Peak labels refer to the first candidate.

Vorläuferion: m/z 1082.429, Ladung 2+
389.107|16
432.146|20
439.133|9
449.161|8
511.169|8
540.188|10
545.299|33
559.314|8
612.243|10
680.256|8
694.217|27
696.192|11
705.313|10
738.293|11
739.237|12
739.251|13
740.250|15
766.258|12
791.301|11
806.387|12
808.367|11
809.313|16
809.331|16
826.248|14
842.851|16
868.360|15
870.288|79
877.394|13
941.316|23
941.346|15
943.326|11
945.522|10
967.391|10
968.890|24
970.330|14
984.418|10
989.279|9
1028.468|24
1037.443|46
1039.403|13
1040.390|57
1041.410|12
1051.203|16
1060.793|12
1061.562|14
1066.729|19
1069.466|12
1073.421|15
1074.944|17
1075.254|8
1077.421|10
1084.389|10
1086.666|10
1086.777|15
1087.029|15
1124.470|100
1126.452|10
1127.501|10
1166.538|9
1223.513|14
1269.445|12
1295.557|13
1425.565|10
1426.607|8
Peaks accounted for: 545.30 is y(4) | 806.39 is y(6) +TC[Carbamidomethyl] | 1037.44 is y(8) +C[Carbamidomethyl]A | 1124.47 is y(9) +S | 432.15 is b(4) | 739.25 is b(6) +C[Carbamidomethyl]F | 870.29 is b(7) +M | 941.32 is b(8) +A | 1040.39 is b(9) +V | 1269.45 is b(11)-H2O | 1073.42 is precursor-H2O(2+)
Peptide candidates:
1. AC[Carbamidomethyl]AEC[Carbamidomethyl]FMAVSC[Carbamidomethyl]ATC[Carbamidomethyl]QEIR (confidence 90%)
Mods: carbamidomethylation on C2, carbamidomethylation on C5, carbamidomethylation on C11 and carbamidomethylation on C14; Molecular formula: C85H138N26O30S5; Share of listed intensity explained: 38%; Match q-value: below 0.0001; Measured neutral mass: 2162.843 Da; Stretches of unproven order: A1-E4, C5-F6, C11-A12, T13-C14, Q15-R18

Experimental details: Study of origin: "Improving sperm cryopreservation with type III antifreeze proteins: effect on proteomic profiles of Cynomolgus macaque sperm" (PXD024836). Peptides were generated by digestion with trypsin. Mass spectrometer used: timsTOF Pro.